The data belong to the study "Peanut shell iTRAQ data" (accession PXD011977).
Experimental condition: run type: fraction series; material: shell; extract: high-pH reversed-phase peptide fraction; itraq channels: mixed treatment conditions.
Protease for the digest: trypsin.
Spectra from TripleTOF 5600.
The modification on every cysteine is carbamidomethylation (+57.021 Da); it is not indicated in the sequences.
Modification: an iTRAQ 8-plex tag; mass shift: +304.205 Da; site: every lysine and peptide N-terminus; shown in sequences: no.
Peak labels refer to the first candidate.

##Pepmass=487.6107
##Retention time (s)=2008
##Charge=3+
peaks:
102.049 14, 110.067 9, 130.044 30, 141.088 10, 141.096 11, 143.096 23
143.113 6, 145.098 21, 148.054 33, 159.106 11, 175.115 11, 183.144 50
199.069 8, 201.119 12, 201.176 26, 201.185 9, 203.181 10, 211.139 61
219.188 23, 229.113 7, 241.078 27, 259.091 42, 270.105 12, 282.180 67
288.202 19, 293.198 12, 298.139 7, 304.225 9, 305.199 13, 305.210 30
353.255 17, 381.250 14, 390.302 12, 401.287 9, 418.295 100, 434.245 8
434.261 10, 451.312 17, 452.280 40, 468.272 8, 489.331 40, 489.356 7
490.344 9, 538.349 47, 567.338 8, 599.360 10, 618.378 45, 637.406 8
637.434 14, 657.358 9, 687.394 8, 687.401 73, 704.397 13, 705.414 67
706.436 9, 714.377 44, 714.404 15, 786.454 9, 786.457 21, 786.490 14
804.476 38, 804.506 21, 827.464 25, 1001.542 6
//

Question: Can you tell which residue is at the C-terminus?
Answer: Glutamate, symbol E.

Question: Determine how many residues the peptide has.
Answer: Length: 11 residues.

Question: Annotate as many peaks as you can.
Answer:
  418.295 b1
  687.401 b4-H2O
  705.414 b4
  282.180 int. PLA
  618.378 b3
  259.091 y2-H2O
  489.331 b2
  804.476 b5
  305.210 cleaved tag
  786.457 b5-H2O
  381.250 int. VPLA
  390.302 a1
  657.358 y6

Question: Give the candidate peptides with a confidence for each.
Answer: LAESVPLAVEE - near certain

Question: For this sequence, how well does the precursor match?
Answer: The error is +1.8 ppm, given a calculated m/z of 487.6098.

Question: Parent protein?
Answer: Sucrose synthase (Ahy_A01g001757, A0A445EPP4), residues 796 to 806 (shared; other genes: 1).